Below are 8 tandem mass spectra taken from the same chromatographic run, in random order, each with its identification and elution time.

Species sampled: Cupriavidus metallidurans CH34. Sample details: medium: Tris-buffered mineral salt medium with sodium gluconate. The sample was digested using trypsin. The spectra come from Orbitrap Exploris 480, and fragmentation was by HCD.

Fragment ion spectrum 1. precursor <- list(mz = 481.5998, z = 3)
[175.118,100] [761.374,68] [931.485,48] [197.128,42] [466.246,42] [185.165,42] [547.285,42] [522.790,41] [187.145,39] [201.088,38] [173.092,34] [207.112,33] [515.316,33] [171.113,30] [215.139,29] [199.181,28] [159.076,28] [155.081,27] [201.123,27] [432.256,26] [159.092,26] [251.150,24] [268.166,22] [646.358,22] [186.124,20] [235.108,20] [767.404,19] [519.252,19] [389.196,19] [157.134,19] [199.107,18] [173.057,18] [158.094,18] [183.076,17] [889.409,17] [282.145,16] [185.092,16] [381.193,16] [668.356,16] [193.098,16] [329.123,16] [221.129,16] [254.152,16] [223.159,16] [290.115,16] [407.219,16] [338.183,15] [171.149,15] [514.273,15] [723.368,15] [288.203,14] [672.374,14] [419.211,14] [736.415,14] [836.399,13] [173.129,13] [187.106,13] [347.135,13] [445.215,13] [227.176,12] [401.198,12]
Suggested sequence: EAVVLGIDVDKER (prob. 99%)
What each peak is:
175.118  y(1) +R
432.256  y(3) +KE
547.285  y(4) +D
646.358  y(5) +V
761.374  y(6) +D
381.193  y(6)(2+)
931.485  y(8) +GI
466.246  y(8)(2+)
522.790  y(9)(2+) +L
201.088  b(2) +EA
158.094  y(1)-17
514.273  y(9)-17(2+)
183.076  b(2)-18
282.145  b(3)-18
173.092  a(2)
Elution time: 82.9 minutes

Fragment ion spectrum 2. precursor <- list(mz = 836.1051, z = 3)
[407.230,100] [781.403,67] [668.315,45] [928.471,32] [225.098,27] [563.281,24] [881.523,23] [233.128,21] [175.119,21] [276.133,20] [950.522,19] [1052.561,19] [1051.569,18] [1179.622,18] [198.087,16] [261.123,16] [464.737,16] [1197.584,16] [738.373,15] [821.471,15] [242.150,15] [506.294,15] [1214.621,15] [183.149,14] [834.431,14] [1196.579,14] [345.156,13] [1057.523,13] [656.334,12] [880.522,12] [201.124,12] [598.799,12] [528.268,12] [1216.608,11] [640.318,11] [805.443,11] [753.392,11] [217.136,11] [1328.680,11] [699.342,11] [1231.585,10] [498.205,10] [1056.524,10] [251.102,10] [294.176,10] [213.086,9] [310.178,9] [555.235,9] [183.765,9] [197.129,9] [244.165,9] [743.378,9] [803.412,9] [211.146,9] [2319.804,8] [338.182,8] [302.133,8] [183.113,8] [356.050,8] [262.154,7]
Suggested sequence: SHLC(+57.02)GLLFQSAIQTELTTVPYK (prob. 99%)
What each peak is:
310.178  y(2) +YK
407.230  y(3) +P
506.294  y(4) +V
821.471  y(7) +LTT
950.522  y(8) +E
1051.569  y(9) +T
1179.622  y(10) +Q
225.098  b(2) +SH
338.182  b(3) +L
498.205  b(4) +C(+57.02)
555.235  b(5) +G
668.315  b(6) +L
781.403  b(7) +L
928.471  b(8) +F
464.737  b(8)(2+)
1056.524  b(9) +Q
1214.621  b(11) +SA
563.281  b(10)-18(2+)
1196.579  b(11)-18
1197.584  b(11)-17
598.799  b(11)-18(2+)
183.113  int TV-18
197.129  int VP
201.124  int TV
233.128  int PY-28
242.150  int IQ
261.123  int PY
276.133  int FQ
1057.523  b(9) M+1
Elution time: 132.8 minutes

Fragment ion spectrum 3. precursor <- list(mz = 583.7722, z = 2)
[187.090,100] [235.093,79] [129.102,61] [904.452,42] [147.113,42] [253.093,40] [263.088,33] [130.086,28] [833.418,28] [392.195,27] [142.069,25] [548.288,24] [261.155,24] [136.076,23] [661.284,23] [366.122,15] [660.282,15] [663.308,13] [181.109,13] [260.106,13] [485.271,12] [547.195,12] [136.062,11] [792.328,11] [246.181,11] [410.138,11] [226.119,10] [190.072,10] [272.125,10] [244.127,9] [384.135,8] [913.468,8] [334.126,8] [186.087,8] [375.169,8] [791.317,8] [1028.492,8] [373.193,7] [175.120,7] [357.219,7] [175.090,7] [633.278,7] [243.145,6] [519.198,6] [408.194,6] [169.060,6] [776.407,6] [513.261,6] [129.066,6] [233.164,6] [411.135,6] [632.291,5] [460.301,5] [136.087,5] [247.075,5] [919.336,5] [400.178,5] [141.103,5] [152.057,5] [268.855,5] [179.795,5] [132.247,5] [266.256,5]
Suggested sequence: MMAGLDGVMNK (prob. 99%)
What each peak is:
147.113  y(1) +K
261.155  y(2) +N
392.195  y(3) +M
548.288  y(5) +GV
663.308  y(6) +D
776.407  y(7) +L
833.418  y(8) +G
904.452  y(9) +A
263.088  b(2) +MM
334.126  b(3) +A
129.102  y(1)-18
130.086  y(1)-17
243.145  y(2)-18
244.127  y(2)-17
375.169  y(3)-17
235.093  a(2)
260.106  int MAG
272.125  int DGV
Elution time: 67.3 minutes

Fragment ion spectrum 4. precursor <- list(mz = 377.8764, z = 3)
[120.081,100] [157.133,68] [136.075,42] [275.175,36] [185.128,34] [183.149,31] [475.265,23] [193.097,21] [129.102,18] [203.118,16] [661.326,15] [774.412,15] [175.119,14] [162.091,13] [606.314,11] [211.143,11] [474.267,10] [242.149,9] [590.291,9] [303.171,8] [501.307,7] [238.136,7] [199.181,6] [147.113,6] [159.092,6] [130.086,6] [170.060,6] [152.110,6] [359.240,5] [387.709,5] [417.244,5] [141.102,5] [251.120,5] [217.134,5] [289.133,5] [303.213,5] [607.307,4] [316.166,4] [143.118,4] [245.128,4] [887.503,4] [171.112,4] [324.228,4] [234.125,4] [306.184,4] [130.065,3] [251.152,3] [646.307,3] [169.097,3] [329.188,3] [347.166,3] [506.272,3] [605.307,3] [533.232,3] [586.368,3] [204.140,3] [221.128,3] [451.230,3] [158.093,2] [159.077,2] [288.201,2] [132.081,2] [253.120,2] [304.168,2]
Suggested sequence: FPILADGDRK (prob. 99%)
What each peak is:
147.113  y(1) +K
303.213  y(2) +R
152.110  y(2)(2+)
475.265  y(4) +GD
238.136  y(4)(2+)
590.291  y(5) +D
661.326  y(6) +A
774.412  y(7) +L
387.709  y(7)(2+)
887.503  y(8) +I
245.128  b(2) +FP
129.102  y(1)-18
130.086  y(1)-17
217.134  a(2)
324.228  int PIL
120.081  imm. F
Elution time: 49.7 minutes

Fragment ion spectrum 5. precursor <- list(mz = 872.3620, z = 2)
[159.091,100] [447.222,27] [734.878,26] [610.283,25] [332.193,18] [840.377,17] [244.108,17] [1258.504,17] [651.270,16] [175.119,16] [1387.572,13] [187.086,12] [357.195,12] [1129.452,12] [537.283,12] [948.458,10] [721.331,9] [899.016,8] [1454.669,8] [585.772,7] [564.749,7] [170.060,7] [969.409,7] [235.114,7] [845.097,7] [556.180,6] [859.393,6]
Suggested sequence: LGWEEC(+57.02)ETEYN(+0.98)NAK (prob. 95%)
What each peak is:
332.193  y(3) +NAK
447.222  y(4) +N(+0.98)
610.283  y(5) +Y
840.377  y(7) +TE
969.409  y(8) +E
1129.452  y(9) +C(+57.02)
1258.504  y(10) +E
357.195  b(3) +LGW
244.108  int GW
159.091  imm. W
Elution time: 57.1 minutes

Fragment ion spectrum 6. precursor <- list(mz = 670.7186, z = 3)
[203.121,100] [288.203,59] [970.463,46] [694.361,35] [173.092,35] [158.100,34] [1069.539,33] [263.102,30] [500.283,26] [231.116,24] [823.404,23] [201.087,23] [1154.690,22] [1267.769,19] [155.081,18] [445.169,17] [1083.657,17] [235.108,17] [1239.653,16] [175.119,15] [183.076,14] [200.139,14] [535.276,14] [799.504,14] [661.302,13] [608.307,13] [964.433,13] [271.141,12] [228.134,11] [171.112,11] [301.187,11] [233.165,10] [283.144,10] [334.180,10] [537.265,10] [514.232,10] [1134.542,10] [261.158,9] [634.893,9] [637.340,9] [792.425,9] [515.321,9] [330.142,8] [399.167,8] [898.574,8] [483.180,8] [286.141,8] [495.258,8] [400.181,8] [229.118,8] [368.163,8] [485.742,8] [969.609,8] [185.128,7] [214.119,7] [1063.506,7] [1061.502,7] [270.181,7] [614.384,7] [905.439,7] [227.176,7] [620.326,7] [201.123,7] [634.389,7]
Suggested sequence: MVEGVNILANAVK(+57.02)VTLGPK (prob. 90%)
What each peak is:
301.187  y(3) +GPK
515.321  y(5) +TL
614.384  y(6) +V
799.504  y(7) +K(+57.02)
898.574  y(8) +V
969.609  y(9) +A
1083.657  y(10) +N
1154.690  y(11) +A
1267.769  y(12) +L
634.389  y(12)(2+)
231.116  b(2) +MV
399.167  b(4)-18
203.121  a(2)
271.141  int GVN
286.141  int VEG
400.181  int EGVN
634.893  y(12)(2+) M+1
Elution time: 136.3 minutes

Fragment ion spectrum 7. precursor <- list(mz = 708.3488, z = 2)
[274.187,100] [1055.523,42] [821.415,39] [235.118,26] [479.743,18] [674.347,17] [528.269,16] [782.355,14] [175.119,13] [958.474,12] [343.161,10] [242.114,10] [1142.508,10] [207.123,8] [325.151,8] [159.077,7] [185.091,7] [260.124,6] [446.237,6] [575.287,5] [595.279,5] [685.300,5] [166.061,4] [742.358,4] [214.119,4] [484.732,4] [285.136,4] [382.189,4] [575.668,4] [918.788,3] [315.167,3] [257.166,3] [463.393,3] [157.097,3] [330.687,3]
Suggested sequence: TGTTPHFVEGDVR (prob. 99%)
What each peak is:
175.119  y(1) +R
274.187  y(2) +V
446.237  y(4) +GD
575.287  y(5) +E
674.347  y(6) +V
821.415  y(7) +F
958.474  y(8) +H
479.743  y(8)(2+)
1055.523  y(9) +P
528.269  y(9)(2+)
159.077  b(2) +TG
260.124  b(3) +T
595.279  b(6) +TPH
742.358  b(7) +F
1142.508  b(11)
257.166  y(2)-17
242.114  b(3)-18
343.161  b(4)-18
207.123  int PH-28
235.118  int PH
285.136  int HF
382.189  int PHF
Elution time: 49.3 minutes

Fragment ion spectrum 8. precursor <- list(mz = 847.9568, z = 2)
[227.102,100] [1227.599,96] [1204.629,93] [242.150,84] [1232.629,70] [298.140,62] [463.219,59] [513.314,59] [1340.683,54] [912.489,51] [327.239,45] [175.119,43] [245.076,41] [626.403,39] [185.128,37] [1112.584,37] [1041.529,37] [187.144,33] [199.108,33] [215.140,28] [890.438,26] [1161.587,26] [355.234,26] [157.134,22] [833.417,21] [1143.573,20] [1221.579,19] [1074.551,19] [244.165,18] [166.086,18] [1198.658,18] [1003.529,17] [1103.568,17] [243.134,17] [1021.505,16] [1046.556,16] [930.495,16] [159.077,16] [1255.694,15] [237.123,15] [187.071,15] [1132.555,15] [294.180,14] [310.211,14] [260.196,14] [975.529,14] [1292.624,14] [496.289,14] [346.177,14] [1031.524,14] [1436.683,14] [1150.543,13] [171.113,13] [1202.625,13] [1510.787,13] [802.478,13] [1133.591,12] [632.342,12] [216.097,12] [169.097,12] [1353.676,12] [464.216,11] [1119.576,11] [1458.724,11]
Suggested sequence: ALGLIDAEGNDLPLQR (prob. 99%)
What each peak is:
175.119  y(1) +R
513.314  y(4) +PLQ
626.403  y(5) +L
912.489  y(8) +GND
1041.529  y(9) +E
1227.599  y(11) +DA
1340.683  y(12) +I
1510.787  y(14) +GL
185.128  b(2) +AL
242.150  b(3) +G
355.234  b(4) +L
496.289  y(4)-17
157.134  a(2)
327.239  a(4)
Elution time: 103.6 minutes